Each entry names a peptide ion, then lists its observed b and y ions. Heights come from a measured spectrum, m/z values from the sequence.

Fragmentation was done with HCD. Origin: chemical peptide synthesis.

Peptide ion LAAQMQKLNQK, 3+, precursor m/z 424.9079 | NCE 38
m/z 147.113 intensity 68.8 ion y1;
m/z 185.128 intensity 68.8 ion b2;
m/z 195.111 intensity 7.5 ion y3^2+;
m/z 275.171 intensity 22.5 ion y2;
m/z 389.214 intensity 100.0 ion y3;
m/z 445.250 intensity 13.7 ion y7^2+;
m/z 502.298 intensity 88.8 ion y4;
m/z 509.279 intensity 13.7 ion y8^2+;
m/z 544.798 intensity 7.5 ion y9^2+;
m/z 630.393 intensity 83.7 ion y5;
m/z 758.452 intensity 43.8 ion y6;
m/z 771.418 intensity 8.8 ion b7;
m/z 889.492 intensity 88.8 ion y7

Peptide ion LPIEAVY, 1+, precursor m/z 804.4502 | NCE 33
m/z 182.081 intensity 9.1 ion y1;
m/z 211.144 intensity 92.4 ion b2;
m/z 281.150 intensity 10.6 ion y2;
m/z 324.228 intensity 25.8 ion b3;
m/z 453.271 intensity 83.3 ion b4;
m/z 481.229 intensity 3.0 ion y4;
m/z 524.308 intensity 100.0 ion b5;
m/z 623.376 intensity 28.8 ion b6;
m/z 691.366 intensity 9.1 ion y6

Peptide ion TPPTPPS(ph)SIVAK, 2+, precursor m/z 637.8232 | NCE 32
m/z 147.113 intensity 100.0 ion y1;
m/z 199.108 intensity 99.0 ion b2;
m/z 218.150 intensity 23.0 ion y2;
m/z 296.160 intensity 32.0 ion b3;
m/z 317.218 intensity 9.0 ion y3;
m/z 397.208 intensity 26.0 ion b4;
m/z 439.723 intensity 63.0 ion y8^2+;
m/z 587.299 intensity 43.0 ion y11^2+;
m/z 781.386 intensity 11.0 ion y7;
m/z 878.438 intensity 83.0 ion y8;
m/z 1076.539 intensity 48.0 ion y10;
m/z 1128.534 intensity 21.0 ion b11

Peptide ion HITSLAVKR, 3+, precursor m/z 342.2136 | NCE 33
m/z 175.119 intensity 90.0 ion y1;
m/z 201.645 intensity 7.0 ion y3^2+;
m/z 237.163 intensity 9.0 ion y4^2+;
m/z 251.150 intensity 80.0 ion b2;
m/z 293.705 intensity 3.0 ion y5^2+;
m/z 303.214 intensity 61.0 ion y2;
m/z 337.221 intensity 2.0 ion y6^2+;
m/z 352.198 intensity 16.0 ion b3;
m/z 387.745 intensity 4.0 ion y7^2+;
m/z 402.282 intensity 67.0 ion y3;
m/z 439.230 intensity 41.0 ion b4;
m/z 473.319 intensity 100.0 ion y4;
m/z 552.314 intensity 10.0 ion b5;
m/z 586.404 intensity 15.0 ion y5;
m/z 623.351 intensity 5.0 ion b6;
m/z 673.436 intensity 17.0 ion y6;
m/z 774.483 intensity 11.0 ion y7

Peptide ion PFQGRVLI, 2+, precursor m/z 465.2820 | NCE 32
m/z 132.102 intensity 6.0 ion y1;
m/z 245.128 intensity 20.0 ion b2;
m/z 245.186 intensity 4.0 ion y2;
m/z 293.658 intensity 8.0 ion b5^2+;
m/z 343.193 intensity 7.0 ion b6^2+;
m/z 373.187 intensity 3.0 ion b3;
m/z 399.735 intensity 5.0 ion b7^2+;
m/z 416.756 intensity 2.0 ion y7^2+;
m/z 500.355 intensity 1.0 ion y4;
m/z 557.377 intensity 37.0 ion y5;
m/z 586.310 intensity 4.0 ion b5;
m/z 685.436 intensity 100.0 ion y6;
m/z 798.462 intensity 8.0 ion b7;
m/z 832.504 intensity 98.0 ion y7